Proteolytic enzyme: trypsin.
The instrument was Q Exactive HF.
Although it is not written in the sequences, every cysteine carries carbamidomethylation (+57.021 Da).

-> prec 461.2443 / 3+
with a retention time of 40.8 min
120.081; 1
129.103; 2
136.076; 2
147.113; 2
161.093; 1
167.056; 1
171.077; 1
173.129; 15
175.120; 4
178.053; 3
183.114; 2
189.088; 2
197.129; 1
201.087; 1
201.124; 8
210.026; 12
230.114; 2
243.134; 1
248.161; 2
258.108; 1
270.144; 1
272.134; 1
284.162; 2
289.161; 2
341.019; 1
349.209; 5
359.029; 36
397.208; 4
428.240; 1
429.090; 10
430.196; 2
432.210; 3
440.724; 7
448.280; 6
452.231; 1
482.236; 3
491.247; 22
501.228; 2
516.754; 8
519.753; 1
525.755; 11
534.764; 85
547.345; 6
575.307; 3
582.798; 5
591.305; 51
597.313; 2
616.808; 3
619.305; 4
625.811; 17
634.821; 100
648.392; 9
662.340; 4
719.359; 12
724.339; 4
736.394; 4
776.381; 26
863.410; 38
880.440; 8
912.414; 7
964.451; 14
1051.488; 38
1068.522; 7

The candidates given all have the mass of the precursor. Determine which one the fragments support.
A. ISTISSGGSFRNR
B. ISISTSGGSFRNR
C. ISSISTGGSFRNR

B
Per candidate, the matched b and y ions number 9 for A, 11 for B and 8 for C.

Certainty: almost certain
Matched peaks: y12^2 at 634.821; y10^2 at 534.764; y11^2 at 591.305; y8-17 at 863.410; y10-17 at 1051.488; y7-17 at 776.381; y9^2 at 491.247; y12-18^2 at 625.811; a2 at 173.129; y6-17 at 719.359; y10-18^2 at 525.755; b2 at 201.124; y8 at 880.440; y8^2 at 440.724; y10 at 1068.522; y11-17^2 at 582.798; y1 at 175.120; y7^2 at 397.208; y5-17 at 662.340; y8-17^2 at 432.210; y4-17 at 575.307; y2 at 289.161; internal ST at 189.088; b2-18 at 183.114; y3-17 at 428.240; immonium F at 120.081; internal ST-28 at 161.093; internal ST-18 at 171.077; y2-17 at 272.134